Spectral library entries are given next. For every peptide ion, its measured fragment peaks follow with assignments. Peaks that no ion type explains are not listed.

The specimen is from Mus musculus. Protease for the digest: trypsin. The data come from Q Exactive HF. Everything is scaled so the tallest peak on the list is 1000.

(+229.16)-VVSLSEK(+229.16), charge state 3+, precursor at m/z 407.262
Mz:102.056, I:119, assignment:Imm-E
Mz:230.170, I:758, assignment:tag ion
Mz:244.157, I:54, assignment:y2-H2O++
Mz:301.244, I:304, assignment:a1+
Mz:329.239, I:715, assignment:b1+
Mz:358.265, I:37, assignment:y1-H2O+
Mz:376.276, I:1000, assignment:y1+
Mz:400.312, I:97, assignment:a2+
Mz:428.307, I:663, assignment:b2+
Mz:487.308, I:128, assignment:y2-H2O+
Mz:487.345, I:142, assignment:a3+
Mz:497.329, I:499, assignment:b3-H2O+
Mz:505.319, I:371, assignment:y2+
Mz:515.340, I:904, assignment:b3+
Mz:574.340, I:55, assignment:y3-H2O+
Mz:592.351, I:416, assignment:y3+
Mz:600.429, I:59, assignment:a4+
Mz:610.414, I:54, assignment:b4-H2O+
Mz:628.424, I:79, assignment:b4+
Mz:697.445, I:54, assignment:b5-H2O+
Estimated probability: 0.99